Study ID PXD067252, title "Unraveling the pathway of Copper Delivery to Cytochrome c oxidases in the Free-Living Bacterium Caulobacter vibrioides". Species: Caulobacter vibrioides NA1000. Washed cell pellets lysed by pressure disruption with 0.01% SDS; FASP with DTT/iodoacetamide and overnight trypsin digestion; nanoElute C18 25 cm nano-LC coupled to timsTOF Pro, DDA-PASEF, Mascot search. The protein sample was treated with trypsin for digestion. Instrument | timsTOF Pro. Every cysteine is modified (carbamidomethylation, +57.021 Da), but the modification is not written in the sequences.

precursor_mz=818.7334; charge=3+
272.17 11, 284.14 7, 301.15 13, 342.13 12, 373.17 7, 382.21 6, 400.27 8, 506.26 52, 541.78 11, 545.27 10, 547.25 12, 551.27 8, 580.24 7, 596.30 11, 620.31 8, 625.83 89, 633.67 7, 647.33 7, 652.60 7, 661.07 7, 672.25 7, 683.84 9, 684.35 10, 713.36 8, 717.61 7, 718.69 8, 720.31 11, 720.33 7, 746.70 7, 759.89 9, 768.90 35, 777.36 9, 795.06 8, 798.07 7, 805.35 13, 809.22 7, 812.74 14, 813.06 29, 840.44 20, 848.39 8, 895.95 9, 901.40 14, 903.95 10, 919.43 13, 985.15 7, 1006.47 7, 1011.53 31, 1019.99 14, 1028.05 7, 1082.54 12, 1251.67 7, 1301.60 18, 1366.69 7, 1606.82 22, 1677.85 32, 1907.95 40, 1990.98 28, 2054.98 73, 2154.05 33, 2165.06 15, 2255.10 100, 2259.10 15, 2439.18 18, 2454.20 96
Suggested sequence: AQTVM(+15.99)TEAAGLDPAAPEDAAQKPR
Assignment confidence: 99%
Other possibilities: none found
Modified residues: oxidation on M5
Molecular formula: C102H168N30O38S
Theoretical neutral mass: 2453.1857 Da
Cleavages seen: 15 of 23
Protein: Multimodular transpeptidase-transglycosylase PBP 1A (pbp1A, A0A0H3C701)
Protein positions: 27-50
Taxon: Caulobacter vibrioides
Annotation: 272.17 is y2; 400.27 is y3; 1011.53 is y9; 506.26 is y9++; 541.78 is y10++; 625.83 is y12++; 1606.82 is y16; 1677.85 is y17; 903.95 is y18++; 1907.95 is y19; 2054.98 is y20; 2154.05 is y21; 718.69 is y21+++; 2255.10 is y22; 795.06 is y23+++; 301.15 is b3; 547.25 is b5; 777.36 is b7; 848.39 is b8; 919.43 is b9; 1301.60 is b13; 759.89 is y15-NH3++; 1990.98 is y20-CH4SO; 382.21 is b4-H2O; 901.40 is b9-H2O; 2165.06 is b22-H2O; 812.74 is precursor-H2O+++; 813.06 is precursor-NH3+++; 2454.20 is precursor; 373.17 is internal-TEAA